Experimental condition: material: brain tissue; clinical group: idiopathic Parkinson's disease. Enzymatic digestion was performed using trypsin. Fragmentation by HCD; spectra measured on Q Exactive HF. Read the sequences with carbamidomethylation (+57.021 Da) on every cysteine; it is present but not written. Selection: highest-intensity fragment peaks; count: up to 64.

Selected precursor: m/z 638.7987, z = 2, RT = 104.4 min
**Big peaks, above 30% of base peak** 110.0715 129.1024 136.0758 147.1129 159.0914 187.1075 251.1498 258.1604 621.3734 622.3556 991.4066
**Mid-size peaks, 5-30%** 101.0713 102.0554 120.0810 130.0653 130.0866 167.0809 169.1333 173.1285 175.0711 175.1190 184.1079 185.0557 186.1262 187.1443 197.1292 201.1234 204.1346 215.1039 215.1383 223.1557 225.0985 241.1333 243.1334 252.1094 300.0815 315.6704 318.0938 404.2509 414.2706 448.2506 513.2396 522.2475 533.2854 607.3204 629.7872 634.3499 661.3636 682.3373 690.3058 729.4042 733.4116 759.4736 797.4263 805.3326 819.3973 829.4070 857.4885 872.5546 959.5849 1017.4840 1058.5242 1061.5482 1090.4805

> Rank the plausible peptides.
QMTSFYDSLGK
Assignment confidence: confident
Close rivals: -

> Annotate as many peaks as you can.
y_1 (147.1129), y_2 (204.1346), y_4 (404.2509), y_6 (682.3373), y_7 (829.4070), y_9 (1017.4840), y_1-H2O (129.1024), y_1-NH3 (130.0866), y_2-NH3 (187.1075), a_1 (101.0713), precursor-H2O^2+ (629.7872), Imm-F (120.0810), Imm-Y (136.0758)
Probably mixed in: WVWDQEEER (2+, m/z 638.78): y_1 (175.1190), y_5 (690.3058), y_6 (805.3326), y_7 (991.4066), y_8 (1090.4805)